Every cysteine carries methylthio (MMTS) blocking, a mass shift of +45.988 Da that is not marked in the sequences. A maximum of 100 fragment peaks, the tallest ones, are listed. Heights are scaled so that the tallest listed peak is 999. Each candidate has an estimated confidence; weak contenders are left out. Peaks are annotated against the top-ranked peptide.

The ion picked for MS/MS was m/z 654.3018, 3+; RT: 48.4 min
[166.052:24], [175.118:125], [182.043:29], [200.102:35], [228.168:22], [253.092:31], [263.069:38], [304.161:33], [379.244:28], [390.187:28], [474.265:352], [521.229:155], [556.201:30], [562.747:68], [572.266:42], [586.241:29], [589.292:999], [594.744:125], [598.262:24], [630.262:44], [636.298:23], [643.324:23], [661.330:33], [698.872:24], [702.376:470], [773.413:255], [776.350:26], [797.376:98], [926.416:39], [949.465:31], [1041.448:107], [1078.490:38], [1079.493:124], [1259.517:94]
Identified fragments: y_1 +R = 175.118 | y_2 +E = 304.161 | y_4 +GL = 474.265 | y_5 +N[Deamidated] = 589.292 | y_6 +I = 702.376 | y_7 +A = 773.413 | b_3 +KIH = 379.244 | b_7 = 797.376 | b_8 +E = 926.416 | b_9 +D = 1041.448 | b_9^2+ = 521.229 | b_10^2+ +M[Oxidation] = 594.744 | b_11 +A = 1259.517 | b_11^2+ = 630.262 | y_5-NH3 = 572.266 | b_7-H2O^2+ = 390.187 | internal HD = 253.092 | internal DM[Oxidation] = 263.069
Peptide candidates:
#1 KIHDTSDEDM[Oxidation]AIN[Deamidated]GLER (0.99)
Modified residues: oxidation on M10 and deamidation on N13 | Theoretical neutral mass: 1959.8844 Da | Precursor error: -0.4 ppm | Protein: Inorganic phosphate transporter PHO84 (PHO84, P25297) | Location: 298-314 | Residues whose order the peaks leave open: K1-H3, D4-D7, G14-L15

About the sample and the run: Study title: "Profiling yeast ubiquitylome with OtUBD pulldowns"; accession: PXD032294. Source organism: Saccharomyces cerevisiae. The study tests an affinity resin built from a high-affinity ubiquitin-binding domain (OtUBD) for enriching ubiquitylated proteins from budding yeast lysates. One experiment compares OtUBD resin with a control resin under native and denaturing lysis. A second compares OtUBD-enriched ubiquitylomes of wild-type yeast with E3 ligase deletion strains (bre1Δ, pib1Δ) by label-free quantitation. Sample conditions: material: whole cell lysate, affinity pulldown eluate; medium: YPD; time: mid-exponential phase. The protein sample was treated with trypsin for digestion. Tandem mass spectra were obtained on Q Exactive.